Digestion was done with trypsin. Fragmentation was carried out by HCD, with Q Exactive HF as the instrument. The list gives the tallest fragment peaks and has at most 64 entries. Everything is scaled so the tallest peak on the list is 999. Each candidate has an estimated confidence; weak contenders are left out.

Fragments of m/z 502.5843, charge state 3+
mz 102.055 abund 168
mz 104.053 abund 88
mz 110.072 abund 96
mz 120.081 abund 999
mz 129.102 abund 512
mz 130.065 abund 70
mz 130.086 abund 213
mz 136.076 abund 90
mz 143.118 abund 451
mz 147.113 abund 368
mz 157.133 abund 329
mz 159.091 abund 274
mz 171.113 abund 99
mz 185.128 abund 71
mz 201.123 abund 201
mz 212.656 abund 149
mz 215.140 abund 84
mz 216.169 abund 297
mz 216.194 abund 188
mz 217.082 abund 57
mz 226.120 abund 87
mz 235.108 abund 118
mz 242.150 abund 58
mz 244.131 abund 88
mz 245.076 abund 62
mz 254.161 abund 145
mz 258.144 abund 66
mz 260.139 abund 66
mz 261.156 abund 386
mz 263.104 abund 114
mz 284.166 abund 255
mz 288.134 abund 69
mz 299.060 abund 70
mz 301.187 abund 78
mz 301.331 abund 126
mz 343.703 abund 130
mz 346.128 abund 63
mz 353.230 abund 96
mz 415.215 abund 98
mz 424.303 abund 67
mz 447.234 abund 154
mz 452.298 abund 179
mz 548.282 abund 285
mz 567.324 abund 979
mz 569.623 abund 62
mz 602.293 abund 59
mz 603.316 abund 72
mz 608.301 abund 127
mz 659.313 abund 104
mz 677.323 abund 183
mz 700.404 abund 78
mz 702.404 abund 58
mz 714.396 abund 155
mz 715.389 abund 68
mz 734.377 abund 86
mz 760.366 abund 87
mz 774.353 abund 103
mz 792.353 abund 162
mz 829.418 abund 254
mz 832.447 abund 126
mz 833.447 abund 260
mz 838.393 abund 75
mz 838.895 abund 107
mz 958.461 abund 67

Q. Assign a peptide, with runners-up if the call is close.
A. PRVVDFDETWNK (99%)

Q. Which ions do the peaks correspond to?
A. 102.055 -> imm(E), 120.081 -> imm(F), 129.102 -> y(1)-H2O, 130.086 -> y(1)-NH3, 147.113 -> y(1), 159.091 -> imm(W), 217.082 -> internal DE-CO, 235.108 -> internal DF-CO, 244.131 -> y(2)-NH3, 245.076 -> internal DE, 254.161 -> b(2), 260.139 -> internal TW-CO, 261.156 -> y(2), 263.104 -> internal DF, 284.166 -> b(5)++, 288.134 -> internal TW, 353.230 -> b(3), 415.215 -> b(7)++, 424.303 -> a(4), 447.234 -> y(3), 452.298 -> b(4), 548.282 -> y(4), 567.324 -> b(5), 659.313 -> y(5)-H2O, 677.323 -> y(5), 714.396 -> b(6), 792.353 -> y(6), 829.418 -> b(7), 958.461 -> b(8)